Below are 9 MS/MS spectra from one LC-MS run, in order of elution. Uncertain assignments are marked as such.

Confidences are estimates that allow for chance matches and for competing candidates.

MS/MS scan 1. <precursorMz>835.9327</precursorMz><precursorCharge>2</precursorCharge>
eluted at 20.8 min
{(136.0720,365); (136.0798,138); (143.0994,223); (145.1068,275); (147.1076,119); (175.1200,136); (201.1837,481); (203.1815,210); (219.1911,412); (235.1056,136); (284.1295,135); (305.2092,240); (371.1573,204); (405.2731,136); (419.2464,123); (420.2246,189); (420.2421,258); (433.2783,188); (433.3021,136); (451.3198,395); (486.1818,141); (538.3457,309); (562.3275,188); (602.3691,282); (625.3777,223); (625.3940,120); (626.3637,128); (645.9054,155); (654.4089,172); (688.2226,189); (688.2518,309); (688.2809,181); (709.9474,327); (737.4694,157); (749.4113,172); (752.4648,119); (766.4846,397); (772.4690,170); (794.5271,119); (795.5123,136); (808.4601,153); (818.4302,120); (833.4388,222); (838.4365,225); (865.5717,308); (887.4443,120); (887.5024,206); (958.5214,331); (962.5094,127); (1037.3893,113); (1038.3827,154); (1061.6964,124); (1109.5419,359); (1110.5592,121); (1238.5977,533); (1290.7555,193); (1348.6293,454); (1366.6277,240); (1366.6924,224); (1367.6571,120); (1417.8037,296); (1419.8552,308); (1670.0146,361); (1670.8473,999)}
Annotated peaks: y1 at 175.1200; b1 at 433.2783; b2 at 562.3275; y6 at 602.3691; y8 at 833.4388; b4 at 838.4365; y10 at 1109.5419; y11 at 1238.5977
Interpretation: (+304.21)-QEFEC(+57.02)AGVALSR [70%]

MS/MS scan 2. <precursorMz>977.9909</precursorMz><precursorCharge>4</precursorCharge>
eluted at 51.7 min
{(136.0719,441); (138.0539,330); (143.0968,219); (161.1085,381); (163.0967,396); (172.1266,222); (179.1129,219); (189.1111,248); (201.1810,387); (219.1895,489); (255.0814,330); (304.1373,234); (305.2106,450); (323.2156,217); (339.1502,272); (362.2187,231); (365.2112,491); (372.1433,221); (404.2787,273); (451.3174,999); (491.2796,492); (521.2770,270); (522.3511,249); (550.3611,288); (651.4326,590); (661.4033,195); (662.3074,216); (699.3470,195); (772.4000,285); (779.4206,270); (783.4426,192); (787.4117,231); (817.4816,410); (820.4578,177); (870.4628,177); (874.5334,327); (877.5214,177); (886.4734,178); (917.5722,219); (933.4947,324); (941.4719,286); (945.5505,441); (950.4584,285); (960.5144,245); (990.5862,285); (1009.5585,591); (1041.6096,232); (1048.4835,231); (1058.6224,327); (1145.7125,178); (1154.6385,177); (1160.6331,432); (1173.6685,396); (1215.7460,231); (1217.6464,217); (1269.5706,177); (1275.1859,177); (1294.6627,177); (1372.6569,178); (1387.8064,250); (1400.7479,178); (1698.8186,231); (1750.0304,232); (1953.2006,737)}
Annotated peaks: tag ion at 305.2106; y1 at 451.3174; y3 at 651.4326; b4 at 817.4816; b6 at 945.5505; y6 at 1009.5585; b7-17 at 1041.6096; b7 at 1058.6224; b8 at 1173.6685; y9 at 1294.6627
Interpretation: (+304.21)-WVVQGAIDVDIGANPSAEGGEEDEGVDDQTVK(+304.21) via the M+1 peak [75%]; alternatively (+304.21)-WVVQGAIDVDIGAN(+0.98)PSAEGGEEDEGVDDQTVK(+304.21) [10%]
Either deamidation, or the instrument picked a heavier isotope.

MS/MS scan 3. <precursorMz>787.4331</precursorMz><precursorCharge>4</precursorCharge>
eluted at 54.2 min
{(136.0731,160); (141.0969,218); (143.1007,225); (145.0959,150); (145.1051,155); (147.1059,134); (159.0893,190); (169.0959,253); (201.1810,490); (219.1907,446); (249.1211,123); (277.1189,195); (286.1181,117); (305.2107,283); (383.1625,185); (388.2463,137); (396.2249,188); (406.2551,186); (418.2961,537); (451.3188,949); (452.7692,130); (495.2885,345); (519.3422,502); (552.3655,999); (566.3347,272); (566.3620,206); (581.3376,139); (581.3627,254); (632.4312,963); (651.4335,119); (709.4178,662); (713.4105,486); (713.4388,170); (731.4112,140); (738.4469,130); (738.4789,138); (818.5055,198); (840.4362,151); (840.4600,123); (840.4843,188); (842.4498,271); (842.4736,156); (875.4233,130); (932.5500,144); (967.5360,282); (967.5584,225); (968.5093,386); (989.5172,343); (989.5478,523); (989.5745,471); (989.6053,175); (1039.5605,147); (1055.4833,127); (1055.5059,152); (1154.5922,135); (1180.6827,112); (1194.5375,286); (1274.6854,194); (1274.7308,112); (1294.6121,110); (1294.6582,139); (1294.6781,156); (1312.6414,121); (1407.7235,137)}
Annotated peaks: Y immonium at 136.0731; tag ion at 305.2107; internal-PAIN at 396.2249; b1 at 418.2961; y1 at 451.3188; internal-PAINV at 495.2885; y2 at 552.3655; b2 at 581.3627; y3 at 651.4335; b3 at 709.4178; y11^2+ at 731.4112; y4 at 738.4789; b4 at 840.4600; y6 at 967.5360; b5 at 968.5093; b6 at 1039.5605; b7 at 1154.5922; y21-18^2+ at 1274.6854; b9-18 at 1294.6582; b9 at 1312.6414; b10-18 at 1407.7235
Interpretation: (+304.21)-LYQMQAN(+0.98)GTLLFPAINVNDSVTK(+304.21) [90%]
Bond coverage: 14 of 22

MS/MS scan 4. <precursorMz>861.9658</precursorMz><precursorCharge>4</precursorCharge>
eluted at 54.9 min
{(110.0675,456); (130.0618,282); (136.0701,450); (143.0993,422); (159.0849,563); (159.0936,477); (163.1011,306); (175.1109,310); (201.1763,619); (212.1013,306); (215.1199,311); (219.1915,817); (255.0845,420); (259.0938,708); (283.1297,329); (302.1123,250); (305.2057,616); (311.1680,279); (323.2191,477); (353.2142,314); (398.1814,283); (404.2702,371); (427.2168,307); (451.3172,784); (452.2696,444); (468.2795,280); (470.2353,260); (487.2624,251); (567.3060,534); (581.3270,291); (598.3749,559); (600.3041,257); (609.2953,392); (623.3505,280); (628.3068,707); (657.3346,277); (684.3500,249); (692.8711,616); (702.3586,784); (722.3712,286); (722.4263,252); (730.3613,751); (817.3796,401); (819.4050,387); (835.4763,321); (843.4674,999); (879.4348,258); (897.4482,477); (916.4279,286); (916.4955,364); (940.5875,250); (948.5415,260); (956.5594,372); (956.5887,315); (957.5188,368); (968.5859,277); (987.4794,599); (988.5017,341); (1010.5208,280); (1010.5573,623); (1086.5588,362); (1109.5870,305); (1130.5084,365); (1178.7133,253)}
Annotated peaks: y1 at 451.3172; b1 at 468.2795; y2 at 598.3749; a2 at 600.3041; b2 at 628.3068; b5-18 at 879.4348; b5 at 897.4482; y6 at 968.5859; b6 at 1010.5208; b7 at 1109.5870; y8 at 1178.7133
Interpretation: (+304.21)-YC(+57.02)PTALVNMISNPVNSTVPIAAEVFK(+304.21) via the M+1 peak [30%]; alternatively (+304.21)-YC(+57.02)PTALVNMISN(+0.98)PVNSTVPIAAEVFK(+304.21) [20%]; alternatively (+304.21)-YC(+57.02)PTALVNMISNPVN(+0.98)STVPIAAEVFK(+304.21) [20%]; alternatively (+304.21)-YC(+57.02)PTALVN(+0.98)MISNPVNSTVPIAAEVFK(+304.21) [15%]
Either deamidation, or the instrument picked a heavier isotope.

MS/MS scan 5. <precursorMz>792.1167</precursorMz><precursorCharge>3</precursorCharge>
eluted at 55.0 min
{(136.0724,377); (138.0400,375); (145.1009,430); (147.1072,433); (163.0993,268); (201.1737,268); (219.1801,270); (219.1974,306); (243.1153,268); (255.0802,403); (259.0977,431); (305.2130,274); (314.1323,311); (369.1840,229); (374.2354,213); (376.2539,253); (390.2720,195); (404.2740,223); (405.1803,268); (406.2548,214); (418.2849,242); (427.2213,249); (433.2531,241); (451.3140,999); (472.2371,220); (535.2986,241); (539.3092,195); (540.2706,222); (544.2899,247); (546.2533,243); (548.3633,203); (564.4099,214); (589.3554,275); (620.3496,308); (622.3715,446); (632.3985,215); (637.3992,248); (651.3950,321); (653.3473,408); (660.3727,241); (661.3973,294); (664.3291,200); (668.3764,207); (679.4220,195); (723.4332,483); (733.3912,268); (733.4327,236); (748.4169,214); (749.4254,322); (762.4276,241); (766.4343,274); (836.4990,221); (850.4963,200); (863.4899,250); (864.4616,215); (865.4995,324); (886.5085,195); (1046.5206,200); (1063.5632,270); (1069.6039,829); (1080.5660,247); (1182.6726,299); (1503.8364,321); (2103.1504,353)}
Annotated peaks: Y immonium at 136.0724; b1 at 376.2539; y1 at 451.3140; b2 at 539.3092; y3 at 622.3715; b3 at 653.3473; y5 at 850.4963; b5 at 865.4995; b7 at 1069.6039; b8 at 1182.6726
Interpretation: (+304.21)-AYNVLFGLINNDLGNK(+304.21) via the M+1 peak [80%]; alternatively (+304.21)-AYNVLFGLINN(+0.98)DLGNK(+304.21) [10%]; alternatively (+304.21)-AYNVLFGLIN(+0.98)NDLGNK(+304.21) [5%]
Either deamidation, or the instrument picked a heavier isotope.

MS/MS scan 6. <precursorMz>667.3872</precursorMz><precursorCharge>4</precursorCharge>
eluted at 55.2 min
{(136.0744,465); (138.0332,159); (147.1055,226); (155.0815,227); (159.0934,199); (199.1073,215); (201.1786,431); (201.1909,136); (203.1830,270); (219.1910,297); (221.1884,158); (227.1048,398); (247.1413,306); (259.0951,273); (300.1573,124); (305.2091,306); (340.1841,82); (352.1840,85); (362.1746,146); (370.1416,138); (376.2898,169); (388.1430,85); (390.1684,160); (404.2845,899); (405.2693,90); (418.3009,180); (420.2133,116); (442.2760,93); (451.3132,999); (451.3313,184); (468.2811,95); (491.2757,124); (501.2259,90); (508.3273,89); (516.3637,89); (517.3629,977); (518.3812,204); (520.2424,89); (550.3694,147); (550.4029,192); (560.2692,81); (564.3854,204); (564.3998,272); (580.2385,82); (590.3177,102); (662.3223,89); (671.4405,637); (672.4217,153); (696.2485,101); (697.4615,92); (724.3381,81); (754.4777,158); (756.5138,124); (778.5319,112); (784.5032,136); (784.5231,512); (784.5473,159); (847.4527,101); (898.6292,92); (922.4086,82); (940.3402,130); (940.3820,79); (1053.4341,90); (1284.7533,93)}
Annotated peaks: internal-ADL at 300.1573; a1 at 376.2898; b1 at 404.2845; y1 at 451.3132; b2 at 517.3629; y2 at 564.3998; b4 at 671.4405; y4 at 778.5319; b5 at 784.5231; b11 at 1284.7533
Interpretation: (+304.21)-VLPGLIGGSADLASSN(+0.98)MTLLK(+304.21) [30%]; alternatively (+304.21)-VLPGLLGGSADLASSN(+0.98)MTLLK(+304.21) [30%]; alternatively (+304.21)-VLPGLIGGSADLASSNMTLLK(+304.21) via the M+1 peak [20%]

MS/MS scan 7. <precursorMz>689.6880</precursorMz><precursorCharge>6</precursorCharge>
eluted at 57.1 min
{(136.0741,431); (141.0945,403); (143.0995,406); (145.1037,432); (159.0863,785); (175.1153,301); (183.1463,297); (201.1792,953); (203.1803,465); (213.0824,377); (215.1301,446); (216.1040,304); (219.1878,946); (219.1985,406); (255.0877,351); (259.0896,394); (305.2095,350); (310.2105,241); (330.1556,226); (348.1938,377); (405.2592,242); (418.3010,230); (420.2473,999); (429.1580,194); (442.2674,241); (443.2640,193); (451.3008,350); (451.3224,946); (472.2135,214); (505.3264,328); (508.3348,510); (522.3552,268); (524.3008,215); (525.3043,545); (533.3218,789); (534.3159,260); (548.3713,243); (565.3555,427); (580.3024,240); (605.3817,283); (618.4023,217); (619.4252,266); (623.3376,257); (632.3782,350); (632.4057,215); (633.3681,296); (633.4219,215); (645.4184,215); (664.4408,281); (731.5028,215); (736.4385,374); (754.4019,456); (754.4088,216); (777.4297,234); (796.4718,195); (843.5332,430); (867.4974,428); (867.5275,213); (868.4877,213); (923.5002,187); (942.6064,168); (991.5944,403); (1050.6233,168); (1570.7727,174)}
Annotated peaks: tag ion at 305.2095; b1 at 442.2674; y1 at 451.3224; y2 at 508.3348; b2-18 at 525.3043; b8^2+ at 534.3159; y4 at 736.4385; b5 at 754.4088; b6 at 867.4974
Interpretation: (+304.21)-HTGPGLLSMANAGPDTN(+0.98)GSQFFITTVTTSWLDGK(+304.21) via the M+2 peak [45%]; alternatively (+304.21)-HTGPGLLSMAN(+0.98)AGPDTNGSQFFITTVTTSWLDGK(+304.21) via the M+2 peak [5%]; alternatively (+304.21)-HTGPGLLSMANAGPDTNGSQFFITTVTTSWLDGK(+304.21) via the M+3 peak [5%]
Either deamidation, or the instrument picked a heavier isotope.

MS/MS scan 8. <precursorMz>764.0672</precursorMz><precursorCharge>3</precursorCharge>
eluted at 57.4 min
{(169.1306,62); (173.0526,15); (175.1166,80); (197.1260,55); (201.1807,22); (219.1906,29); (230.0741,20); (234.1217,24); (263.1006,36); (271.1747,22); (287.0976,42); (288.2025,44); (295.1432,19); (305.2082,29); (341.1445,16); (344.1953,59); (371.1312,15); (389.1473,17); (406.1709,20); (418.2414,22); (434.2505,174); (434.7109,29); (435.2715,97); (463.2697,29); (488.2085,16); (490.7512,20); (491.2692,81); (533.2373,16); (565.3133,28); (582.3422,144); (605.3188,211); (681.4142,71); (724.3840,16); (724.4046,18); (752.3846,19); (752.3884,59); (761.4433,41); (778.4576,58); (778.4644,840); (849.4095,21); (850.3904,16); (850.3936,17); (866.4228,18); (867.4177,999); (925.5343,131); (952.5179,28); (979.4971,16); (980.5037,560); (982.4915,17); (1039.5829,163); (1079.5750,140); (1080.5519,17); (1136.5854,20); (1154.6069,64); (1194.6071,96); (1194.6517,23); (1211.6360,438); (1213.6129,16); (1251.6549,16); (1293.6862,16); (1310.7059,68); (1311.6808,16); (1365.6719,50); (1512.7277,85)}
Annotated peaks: y1 at 175.1166; y2-17 at 271.1747; internal-GN(+0.98)N at 287.0976; y2 at 288.2025; internal-FF at 295.1432; internal-FPV at 344.1953; y3-17 at 418.2414; b1 at 434.2505; y3 at 435.2715; y7^2+ at 463.2697; b2 at 491.2692; y4-17 at 565.3133; y4 at 582.3422; b3 at 605.3188; y5 at 681.4142; b4 at 752.3884; y6-17 at 761.4433; y6 at 778.4644; b5-18 at 849.4095; b5-17 at 850.3904; b5 at 867.4177; y7 at 925.5343; b6 at 980.5037; y8 at 1039.5829; b7 at 1079.5750; b8 at 1136.5854; y9 at 1154.6069; y10-17 at 1194.6071; y10 at 1211.6360; y11-17 at 1293.6862; y11 at 1310.7059; b10 at 1365.6719; b11 at 1512.7277
Interpretation: (+304.21)-EGNFDLVGN(+0.98)NFPVFFIR [85%]; alternatively (+304.21)-EGNFDLVGNN(+0.98)FPVFFIR [15%]
Too few site-determining ions to place the modification firmly.
Bond coverage: 16 of 16; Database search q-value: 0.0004

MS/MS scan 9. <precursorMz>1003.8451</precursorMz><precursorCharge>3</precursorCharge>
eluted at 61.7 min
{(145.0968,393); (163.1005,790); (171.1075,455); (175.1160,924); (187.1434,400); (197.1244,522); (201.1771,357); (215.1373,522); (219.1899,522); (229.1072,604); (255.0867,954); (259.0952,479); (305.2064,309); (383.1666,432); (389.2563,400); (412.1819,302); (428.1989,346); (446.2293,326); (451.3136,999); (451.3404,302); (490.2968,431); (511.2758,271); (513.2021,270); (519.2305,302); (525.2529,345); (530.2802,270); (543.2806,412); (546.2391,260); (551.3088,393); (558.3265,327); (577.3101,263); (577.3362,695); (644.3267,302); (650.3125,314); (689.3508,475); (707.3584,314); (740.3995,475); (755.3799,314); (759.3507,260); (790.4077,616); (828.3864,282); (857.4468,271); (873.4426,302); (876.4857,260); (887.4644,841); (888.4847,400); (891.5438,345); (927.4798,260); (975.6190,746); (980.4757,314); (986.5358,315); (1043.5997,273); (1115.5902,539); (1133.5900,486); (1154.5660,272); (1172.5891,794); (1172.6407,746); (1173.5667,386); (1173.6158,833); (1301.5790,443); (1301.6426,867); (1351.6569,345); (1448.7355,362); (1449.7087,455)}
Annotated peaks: y1 at 175.1160; a2 at 187.1434; b2 at 215.1373; y3 at 389.2563; y4 at 490.2968; internal-DFYS at 513.2021; b6-18 at 543.2806; y5 at 577.3362; b7 at 689.3508; y6 at 740.3995; b8 at 790.4077; b9-18 at 873.4426; y7 at 887.4644; b10-18 at 986.5358; y9 at 1115.5902; b11 at 1133.5900; y10-18 at 1154.5660; y10 at 1172.5891; y11 at 1301.6426; b14 at 1448.7355
Interpretation: TLSSTAQTTIEIDSLFEGIDFYSTITR [99%]
Bond coverage: 14 of 26; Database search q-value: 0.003

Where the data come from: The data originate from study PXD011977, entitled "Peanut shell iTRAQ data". Material from Arachis hypogaea was analysed. Sample conditions: run type: fraction series; material: shell; extract: high-pH reversed-phase peptide fraction; itraq channels: mixed treatment conditions. Proteolytic enzyme: trypsin. Tandem mass spectra were obtained on TripleTOF 5600.